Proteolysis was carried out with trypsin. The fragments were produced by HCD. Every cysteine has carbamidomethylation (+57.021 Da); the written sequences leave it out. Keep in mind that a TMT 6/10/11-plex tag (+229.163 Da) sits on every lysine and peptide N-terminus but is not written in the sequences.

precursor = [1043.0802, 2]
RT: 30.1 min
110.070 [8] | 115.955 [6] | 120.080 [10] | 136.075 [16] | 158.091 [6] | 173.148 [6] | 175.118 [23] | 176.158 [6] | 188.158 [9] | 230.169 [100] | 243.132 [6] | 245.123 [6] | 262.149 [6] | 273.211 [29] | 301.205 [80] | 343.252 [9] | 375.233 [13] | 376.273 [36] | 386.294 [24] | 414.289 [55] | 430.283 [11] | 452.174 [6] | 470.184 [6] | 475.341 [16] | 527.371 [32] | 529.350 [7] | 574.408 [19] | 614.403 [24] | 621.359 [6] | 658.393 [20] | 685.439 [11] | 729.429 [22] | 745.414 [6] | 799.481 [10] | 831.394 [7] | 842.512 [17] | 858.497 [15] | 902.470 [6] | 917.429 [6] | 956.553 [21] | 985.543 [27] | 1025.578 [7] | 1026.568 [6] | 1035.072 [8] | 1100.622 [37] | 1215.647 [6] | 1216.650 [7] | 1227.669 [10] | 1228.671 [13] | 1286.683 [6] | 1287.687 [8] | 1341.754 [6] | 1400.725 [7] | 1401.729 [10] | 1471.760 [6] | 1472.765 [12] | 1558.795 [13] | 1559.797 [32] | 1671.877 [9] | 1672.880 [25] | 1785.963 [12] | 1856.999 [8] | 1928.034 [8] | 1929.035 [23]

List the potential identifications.
AILSANADLELLQELSR
Posterior probability: 99%

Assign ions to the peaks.
* 158.09 = y1-NH3
* 175.12 = y1
* 230.17 = intact tag
* 243.13 = int. LE
* 245.12 = y2-NH3
* 262.15 = y2
* 273.21 = a1
* 301.21 = b1
* 375.23 = y3
* 386.29 = a2
* 414.29 = b2
* 527.37 = b3
* 614.40 = b4
* 685.44 = b5
* 745.41 = y6
* 799.48 = b6
* 858.50 = y7
* 985.54 = b8
* 1100.62 = y9
* 1215.65 = y10
* 1216.65 = y10 isotope
* 1227.67 = b10
* 1228.67 = b10 isotope
* 1286.68 = y11
* 1287.69 = y11 isotope
* 1400.73 = y12
* 1401.73 = y12 isotope
* 1471.76 = y13
* 1558.80 = y14
* 1671.88 = y15

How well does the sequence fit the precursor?
The theoretical m/z is 1043.0913, which gives an error of -10.6 ppm.